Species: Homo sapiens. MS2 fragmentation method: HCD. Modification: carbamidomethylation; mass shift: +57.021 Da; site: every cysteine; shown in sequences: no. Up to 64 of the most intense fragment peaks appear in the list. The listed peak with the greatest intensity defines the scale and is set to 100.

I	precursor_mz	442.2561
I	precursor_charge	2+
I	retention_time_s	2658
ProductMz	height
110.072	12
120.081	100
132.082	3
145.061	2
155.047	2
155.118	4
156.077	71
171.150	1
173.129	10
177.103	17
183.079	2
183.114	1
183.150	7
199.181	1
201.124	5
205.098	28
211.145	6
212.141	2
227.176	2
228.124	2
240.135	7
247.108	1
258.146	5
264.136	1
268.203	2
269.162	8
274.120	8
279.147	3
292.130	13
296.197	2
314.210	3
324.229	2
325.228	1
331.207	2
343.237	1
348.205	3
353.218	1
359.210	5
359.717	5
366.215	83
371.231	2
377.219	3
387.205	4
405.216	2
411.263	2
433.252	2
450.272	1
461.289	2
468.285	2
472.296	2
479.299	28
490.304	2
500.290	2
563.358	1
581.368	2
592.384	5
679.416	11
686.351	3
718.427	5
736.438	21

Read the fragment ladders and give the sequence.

The precursor's neutral mass is 882.498 Da, given m/z 442.2561 and charge 2+.

From the C-terminus, the y series, with water plus one proton (19.018) as its origin:
y1 156.077: +137.059 = H
y2 269.162: +113.085 = L/I
y3 366.215: +97.053 = P
y4 479.299: +113.084 = L/I
y5 592.384: +113.085 = L/I
y6 679.416: +87.032 = S
y7 736.438: +57.022 = G
Remainder from the last y ion to MH+: 147.07 = F

b ions read from the N-terminal end; the starting point is a proton (1.007):
b2 205.098: +204.091 = tentatively F + G, order unknown
b3 292.130: +87.032 = S
b4 405.216: +113.086 = L/I

The peptide FGSLLPIH is the match, with a theoretical mass of 882.496 Da. The steps do not tell L from I, so the letters chosen there are not shown by the ladders.

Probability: 0.99
Peak annotations:
y1 156.08
y2 269.16
y3 366.22
y4 479.30
y5 592.38
y6 679.42
y7 736.44
b2 205.10
b3 292.13
b4 405.22
y3-H2O 348.21
y4-H2O 461.29
y6-H2O^2 331.21
y7-H2O 718.43
y7-H2O^2 359.72
b3-H2O 274.12
b4-H2O 387.21
b5-H2O 500.29
a2 177.10
a3 264.14
a4 377.22
precursor-H2O^2 433.25
int GS 145.06
int SL-CO 173.13
int SL-H2O 183.11
int LP-CO 183.15
int LL-CO 199.18
int SL 201.12
int LP 211.15
int LL 227.18
int GSL-H2O 240.14
int GSL 258.15
int SLL-H2O 296.20
int SLL 314.21
int LLP 324.23
int GSLL 371.23
int SLLP 411.26
H immonium 110.07
F immonium 120.08